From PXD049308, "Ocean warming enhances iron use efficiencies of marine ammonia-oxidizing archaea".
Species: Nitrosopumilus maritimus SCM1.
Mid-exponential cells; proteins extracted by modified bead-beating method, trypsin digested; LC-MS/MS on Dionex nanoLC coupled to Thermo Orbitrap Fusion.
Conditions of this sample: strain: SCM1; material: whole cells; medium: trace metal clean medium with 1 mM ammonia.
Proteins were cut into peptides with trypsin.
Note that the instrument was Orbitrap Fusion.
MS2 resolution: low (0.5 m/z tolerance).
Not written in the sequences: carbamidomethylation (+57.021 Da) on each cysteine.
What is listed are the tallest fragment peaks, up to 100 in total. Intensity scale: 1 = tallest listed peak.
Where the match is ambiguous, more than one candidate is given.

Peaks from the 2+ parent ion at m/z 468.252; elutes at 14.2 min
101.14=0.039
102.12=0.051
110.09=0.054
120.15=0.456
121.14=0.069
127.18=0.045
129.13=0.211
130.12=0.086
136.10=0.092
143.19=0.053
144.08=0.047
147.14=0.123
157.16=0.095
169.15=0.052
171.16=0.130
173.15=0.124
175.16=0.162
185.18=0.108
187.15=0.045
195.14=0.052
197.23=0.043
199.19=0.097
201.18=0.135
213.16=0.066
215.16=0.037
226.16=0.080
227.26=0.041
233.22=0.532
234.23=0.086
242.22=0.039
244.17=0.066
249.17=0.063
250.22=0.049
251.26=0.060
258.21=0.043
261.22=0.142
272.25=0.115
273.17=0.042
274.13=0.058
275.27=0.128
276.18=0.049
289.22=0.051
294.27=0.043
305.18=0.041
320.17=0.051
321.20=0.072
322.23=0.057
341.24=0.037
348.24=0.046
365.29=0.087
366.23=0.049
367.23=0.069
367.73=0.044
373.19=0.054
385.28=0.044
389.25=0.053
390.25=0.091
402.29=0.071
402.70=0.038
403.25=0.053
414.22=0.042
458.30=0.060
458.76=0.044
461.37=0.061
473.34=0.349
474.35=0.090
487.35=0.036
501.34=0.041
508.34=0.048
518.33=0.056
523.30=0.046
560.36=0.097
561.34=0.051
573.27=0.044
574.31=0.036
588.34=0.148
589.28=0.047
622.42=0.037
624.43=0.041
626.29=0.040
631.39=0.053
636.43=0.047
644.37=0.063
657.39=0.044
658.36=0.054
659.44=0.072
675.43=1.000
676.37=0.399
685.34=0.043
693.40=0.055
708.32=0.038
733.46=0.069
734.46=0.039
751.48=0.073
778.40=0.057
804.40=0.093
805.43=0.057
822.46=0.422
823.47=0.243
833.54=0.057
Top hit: IFSDAINR
Chance of being right: 99%
Mods: none
Share of listed intensity explained: 48%
Backbone bonds with an ion: 7 of 7
Protein match: Beta-lactamase domain protein (Nmar_1539, A9A4Y1)
Protein's organism: Nitrosopumilus maritimus
Observed mass: 934.489 Da
Peak labels: 120.15 (imm(F)), 157.16 (y1-H2O), 175.16 (y1), 233.22 (a2), 261.22 (b2), 272.25 (y2-NH3), 289.22 (y2), 348.24 (b3), 385.28 (y3-NH3), 402.29 (y3), 473.34 (y4), 474.35 (y4 M+1), 588.34 (y5), 589.28 (y5 M+1), 657.39 (y6-H2O), 658.36 (y6-NH3), 675.43 (y6), 676.37 (y6 M+1), 804.40 (y7-H2O), 822.46 (y7), 823.47 (y7 M+1)